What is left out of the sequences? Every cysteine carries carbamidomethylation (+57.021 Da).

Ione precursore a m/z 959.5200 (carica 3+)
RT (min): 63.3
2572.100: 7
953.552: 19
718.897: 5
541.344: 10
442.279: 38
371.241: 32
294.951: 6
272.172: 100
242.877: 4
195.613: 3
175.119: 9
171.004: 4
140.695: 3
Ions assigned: 175.119: y1 +R, 272.172: y2 +P, 371.241: y3 +V, 442.279: y4 +A, 541.344: y5 +V, 953.552: y9
Peptide: PITGTINDLNQQVWTLQGQNLVAVPR via the M+1 peak
ID confidence: possible, 60%
Next best: other (possible, 40%)
Observed mass: 2875.538 Da (M+1 peak)

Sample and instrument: The sample was obtained from Homo sapiens. Digest: trypsin. Fragmented using HCD.